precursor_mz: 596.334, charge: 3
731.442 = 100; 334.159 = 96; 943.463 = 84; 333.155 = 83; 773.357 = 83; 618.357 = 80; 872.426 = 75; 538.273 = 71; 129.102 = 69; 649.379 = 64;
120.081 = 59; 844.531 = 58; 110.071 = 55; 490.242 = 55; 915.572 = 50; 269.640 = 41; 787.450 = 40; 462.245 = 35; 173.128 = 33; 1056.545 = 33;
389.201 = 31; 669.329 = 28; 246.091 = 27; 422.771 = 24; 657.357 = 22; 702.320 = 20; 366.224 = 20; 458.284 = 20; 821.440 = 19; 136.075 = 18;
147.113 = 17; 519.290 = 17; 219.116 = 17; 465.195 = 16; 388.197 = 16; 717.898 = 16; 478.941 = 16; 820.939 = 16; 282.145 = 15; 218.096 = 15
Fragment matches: {"y6": 731.442, "b10": 943.463, "b8": 773.357, "y5": 618.357, "b9": 872.426, "y1-H2O": 129.102, "y12^2+": 649.379, "y7": 844.531, "immonium H": 110.071, "b5": 490.242, "y8": 915.572, "a5": 462.245, "b11": 1056.545, "y7^2+": 422.771, "b7": 702.320, "y6^2+": 366.224, "y8^2+": 458.284, "b16^2+ isotope": 821.440, "y1": 147.113, "y4": 519.290, "y13^2+": 717.898, "b16^2+": 820.939, "b3": 282.145}
Suggested sequence: (pyro)-QVAAHPDAVALIVRSEK
Est. probability: 0.99
PTMs: cyclisation to pyroglutamate on the N-terminus; Molecular formula: C79H131N23O24; Calculated monoisotopic mass: 1785.9737 Da; Bond coverage: 11 of 16; Observed mass: 1785.980 Da

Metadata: The biological source of the sample is Akkermansia muciniphila ATCC BAA-835. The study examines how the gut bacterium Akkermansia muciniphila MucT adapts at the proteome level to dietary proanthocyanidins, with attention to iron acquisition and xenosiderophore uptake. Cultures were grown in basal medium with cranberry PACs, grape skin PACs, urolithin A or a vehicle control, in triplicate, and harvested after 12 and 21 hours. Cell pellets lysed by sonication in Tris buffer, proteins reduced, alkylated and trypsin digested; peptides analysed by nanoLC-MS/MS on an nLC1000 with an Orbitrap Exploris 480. The sample: strain: MucT (ATCC BAA-835); material: cells; medium: basal medium; treatment: vehicle control; time: 21 h. Peptides were produced with trypsin as the protease. MS2 spectra: HCD, acquired on Orbitrap Exploris 480.